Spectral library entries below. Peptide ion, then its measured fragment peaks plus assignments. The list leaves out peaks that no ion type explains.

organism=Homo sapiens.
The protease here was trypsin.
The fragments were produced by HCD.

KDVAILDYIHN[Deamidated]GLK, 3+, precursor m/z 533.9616
1073.562 / 20 y9+
960.479 / 31 y8+
845.453 / 18 y7+
755.431 / 33 b7+
682.385 / 20 y6+
642.326 / 16 b11++
569.304 / 71 y5+
529.240 / 18 int. DYIH
527.318 / 41 b5+
510.293 / 9 b5-NH3+
432.244 / 61 y4+
414.233 / 21 b4+
397.208 / 14 b4-NH3+
325.186 / 9 b3-H2O+
317.217 / 60 y3+
286.138 / 49 int. DVA
285.154 / 18 y5++
253.094 / 9 int. HN[Deamidated]
244.128 / 22 b2+
227.102 / 22 b2-NH3+
226.118 / 28 b2-H2O+
215.102 / 27 int. DV
187.108 / 30 int. DV-CO
147.112 / 40 y1+
136.075 / 67 Imm-Y
130.086 / 33 y1-NH3+
129.102 / 100 y1-H2O+
110.071 / 36 Imm-H
Confidence: 99%

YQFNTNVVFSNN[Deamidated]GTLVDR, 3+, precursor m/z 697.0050
1123.541 / 54 y10+
1106.521 / 18 y10-NH3+
1105.531 / 16 y10-H2O+
976.472 / 53 y9+
966.468 / 23 b8+
959.445 / 17 y9-NH3+
958.465 / 11 y9-H2O+
949.445 / 26 b8-NH3+
889.439 / 51 y8+
872.414 / 14 y8-NH3+
867.400 / 60 b7+
850.377 / 39 b7-NH3+
775.396 / 71 y7+
768.331 / 30 b6+
757.385 / 11 y7-H2O+
751.309 / 20 b6-NH3+
660.369 / 48 y6+
603.349 / 24 y5+
502.299 / 33 y4+
389.215 / 35 y3+
292.129 / 36 b2+
290.146 / 36 y2+
247.145 / 15 int. VF
235.108 / 15 int. FS
219.149 / 21 int. VF-CO
207.114 / 12 int. FS-CO
175.119 / 39 y1+
136.076 / 43 Imm-Y
120.081 / 100 Imm-F
Confidence: 99%

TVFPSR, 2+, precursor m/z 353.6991
605.341 / 3 y5+
506.274 / 100 y4+
489.248 / 7 y4-NH3+
488.264 / 4 y4-H2O+
359.205 / 36 y3+
342.178 / 5 y3-NH3+
341.194 / 2 y3-H2O+
262.152 / 3 y2+
253.641 / 5 y4++
245.128 / 3 y2-NH3+
201.124 / 19 b2+
175.120 / 10 y1+
173.129 / 86 a2+
120.081 / 13 Imm-F
Confidence: 99%

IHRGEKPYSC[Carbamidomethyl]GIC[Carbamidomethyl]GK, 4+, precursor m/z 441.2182
781.326 / 9 y7+
699.853 / 9 b12++
694.296 / 10 y6+
643.301 / 23 b11++
550.260 / 100 y14+++
534.268 / 35 y5+
504.571 / 6 y13+++
477.251 / 10 y4+
364.164 / 53 y3+
261.122 / 7 int. PY
251.151 / 11 b2+
204.133 / 10 y2+
186.123 / 9 y2-H2O+
147.113 / 11 y1+
133.043 / 27 Imm-C(cam)
129.102 / 55 y1-H2O+
110.071 / 7 Imm-H
Confidence: 99%